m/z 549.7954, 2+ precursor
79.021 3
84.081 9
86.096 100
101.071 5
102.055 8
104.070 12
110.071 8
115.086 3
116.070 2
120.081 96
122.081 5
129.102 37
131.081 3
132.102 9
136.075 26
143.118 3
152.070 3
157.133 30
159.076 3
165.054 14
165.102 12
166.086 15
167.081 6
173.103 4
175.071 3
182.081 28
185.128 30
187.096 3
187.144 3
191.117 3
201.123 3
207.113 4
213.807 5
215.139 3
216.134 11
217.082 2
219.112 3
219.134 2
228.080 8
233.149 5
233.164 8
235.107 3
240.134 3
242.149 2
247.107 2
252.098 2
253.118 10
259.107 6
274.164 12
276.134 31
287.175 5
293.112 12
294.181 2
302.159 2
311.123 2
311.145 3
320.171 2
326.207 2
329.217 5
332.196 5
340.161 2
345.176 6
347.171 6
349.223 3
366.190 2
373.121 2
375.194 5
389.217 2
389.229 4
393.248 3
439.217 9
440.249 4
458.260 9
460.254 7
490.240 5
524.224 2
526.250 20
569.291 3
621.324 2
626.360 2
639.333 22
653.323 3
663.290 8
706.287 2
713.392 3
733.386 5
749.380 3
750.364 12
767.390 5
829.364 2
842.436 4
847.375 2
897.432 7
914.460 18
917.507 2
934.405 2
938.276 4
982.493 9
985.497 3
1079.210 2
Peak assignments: 86.10 imm. L/I | 120.08 imm. F | 276.13 int(FQ) | 185.13 b(2) | 157.13 a(2) | 182.08 y(1) | 136.08 imm. Y | 639.33 y(5) | 526.25 y(4) | 914.46 y(7) | 750.36 y(6)-NH3 | 293.11 y(2)-H2O | 216.13 int(SK) | 439.22 y(3) | 84.08 imm. K-NH3 | 458.26 int(ISKE) | 102.06 imm. E | 897.43 y(7)-NH3 | 460.25 b(4) | 345.18 int(SKE) | 347.17 int(AFQ) | 767.39 y(6) | 375.19 y(6)-H2O++ | 101.07 imm. Q | 329.22 int(ISK) | 332.20 b(3) | 749.38 y(6)-H2O | 201.12 int(IS) | 985.50 y(8) | 191.12 int(AF-CO) | 219.11 int(AF) | 389.22 int(FQI) | 917.51 b(8) | 242.15 int(QI) | 320.17 y(5)++ | 311.12 y(2) | 621.32 y(5)-H2O
Call: LAFQISKEY
Probability: 99%
Modifications: none | Calculated monoisotopic mass: 1097.5757 Da | Share of listed intensity explained: 64% | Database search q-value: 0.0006 | Precursor neutral mass: 1097.576 Da | Order not fixed by the main ion series: none

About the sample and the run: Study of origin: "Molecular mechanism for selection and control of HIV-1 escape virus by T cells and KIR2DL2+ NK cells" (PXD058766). Species in the dataset: Homo sapiens and Human immunodeficiency virus 1. The study examines how HLA-C*12:02-restricted CD8+ T cells select an HIV-1 Pol escape mutant (PolV472A) and how KIR2DL2+ NK cells recognise cells infected with it. HLA class I immunopeptidomes were profiled from CD4.221-C*12:02 cells infected with wild-type NL4-3 or the PolV472A mutant virus, each sample split into odd and even HPLC fraction pools. Recorded for this sample: strain: CD4.221-C*12:02; material: B lymphoblastoid cells; treatment: HIV-1 NL4-3 infection; genotype: virus wild type; time: 3 days post infection; extract: HLA class I peptides (W6/32 immunoprecipitation); fraction: odd fraction pool. No digest: the peptides were measured without adding a protease. Tandem mass spectra were obtained on Q Exactive HF.